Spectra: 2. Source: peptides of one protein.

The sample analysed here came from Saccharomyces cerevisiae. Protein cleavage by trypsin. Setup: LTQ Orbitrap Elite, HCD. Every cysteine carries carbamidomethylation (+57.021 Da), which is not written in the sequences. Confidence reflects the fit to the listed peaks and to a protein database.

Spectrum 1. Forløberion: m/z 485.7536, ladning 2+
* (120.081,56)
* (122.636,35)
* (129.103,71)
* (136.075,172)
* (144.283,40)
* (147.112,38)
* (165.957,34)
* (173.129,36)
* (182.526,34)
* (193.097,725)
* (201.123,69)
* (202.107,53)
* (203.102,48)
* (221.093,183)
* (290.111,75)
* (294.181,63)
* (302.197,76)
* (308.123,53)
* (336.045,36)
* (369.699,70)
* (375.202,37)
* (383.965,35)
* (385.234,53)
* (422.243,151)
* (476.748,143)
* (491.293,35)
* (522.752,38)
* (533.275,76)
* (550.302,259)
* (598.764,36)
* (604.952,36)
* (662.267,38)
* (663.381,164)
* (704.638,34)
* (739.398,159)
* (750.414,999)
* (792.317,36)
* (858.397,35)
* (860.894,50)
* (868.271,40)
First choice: GYSIQGAFK
Estimated probability: 99%
Lower-ranked matches: nothing close
Fragment assignments:
mz,ion
147.112,y_1
294.181,y_2
422.243,y_4
550.302,y_5
663.381,y_6
750.414,y_7
221.093,b_2
308.123,b_3
129.103,y_1-H2O
533.275,y_5-NH3
290.111,b_3-H2O
193.097,a_2
476.748,p-H2O²⁺
173.129,internal SI-CO
201.123,internal SI
120.081,F immonium
136.075,Y immonium

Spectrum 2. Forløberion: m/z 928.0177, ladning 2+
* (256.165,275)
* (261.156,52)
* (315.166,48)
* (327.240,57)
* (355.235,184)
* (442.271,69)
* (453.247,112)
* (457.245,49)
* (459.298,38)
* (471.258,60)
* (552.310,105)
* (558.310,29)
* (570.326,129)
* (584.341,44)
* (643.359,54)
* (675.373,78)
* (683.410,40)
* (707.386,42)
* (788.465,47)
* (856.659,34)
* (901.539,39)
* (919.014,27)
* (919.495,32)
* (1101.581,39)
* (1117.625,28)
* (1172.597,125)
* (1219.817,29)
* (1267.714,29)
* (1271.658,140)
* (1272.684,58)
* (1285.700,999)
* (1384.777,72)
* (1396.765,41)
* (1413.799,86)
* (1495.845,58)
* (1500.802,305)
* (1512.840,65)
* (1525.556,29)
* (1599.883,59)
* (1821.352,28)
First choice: AAIVSQPADTLLSK[+100.0160]VNK
Estimated probability: 90%
Lower-ranked matches: nothing close
Fragment assignments:
mz,ion
261.156,y_2
675.373,y_5
788.465,y_6
901.539,y_7
1117.625,y_9
1285.700,y_11
643.359,y_11²⁺
707.386,y_12²⁺
1500.802,y_13
1599.883,y_14
256.165,b_3
355.235,b_4
442.271,b_5
570.326,b_6
1267.714,b_13
1396.765,y_12-NH3
552.310,b_6-H2O
327.240,a_4
919.014,p-H2O²⁺
919.495,p-NH3²⁺
315.166,internal VSQ

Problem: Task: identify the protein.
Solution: Mitochondrial phosphate carrier protein (MIR1, P23641).

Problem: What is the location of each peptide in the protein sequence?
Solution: GYSIQGAFK (82-90), AAIVSQPADTLLSKVNK (228-244).

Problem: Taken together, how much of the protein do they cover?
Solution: The covered part amounts to 26 of 311 residues (8%).